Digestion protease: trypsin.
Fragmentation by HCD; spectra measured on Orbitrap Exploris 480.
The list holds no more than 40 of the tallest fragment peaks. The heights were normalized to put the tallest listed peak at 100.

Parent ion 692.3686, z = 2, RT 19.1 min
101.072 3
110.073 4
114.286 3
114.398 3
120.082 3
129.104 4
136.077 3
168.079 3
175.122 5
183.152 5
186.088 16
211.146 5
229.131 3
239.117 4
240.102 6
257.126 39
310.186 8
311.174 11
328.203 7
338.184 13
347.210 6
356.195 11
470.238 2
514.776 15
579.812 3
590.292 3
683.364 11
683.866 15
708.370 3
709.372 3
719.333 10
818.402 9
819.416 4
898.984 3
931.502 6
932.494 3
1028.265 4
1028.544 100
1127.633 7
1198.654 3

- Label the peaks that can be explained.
  y1 (175.122), y3 (347.210), y5 (590.292), y6 (719.333), y7 (818.402), y8 (931.502), y9 (1028.544), y9^2 (514.776), y11 (1198.654), b2 (186.088), b3 (257.126), b4 (356.195), b2-H2O (168.079), b3-H2O (239.117), b3-NH3 (240.102), b4-H2O (338.184), a1 (101.072), a3 (229.131), a4 (328.203), prec-H2O^2 (683.364), prec-NH3^2 (683.866), int(PL-CO) (183.152), int(PL) (211.146)

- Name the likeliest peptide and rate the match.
  QGAVPLVEQDATR
P(correct): 99%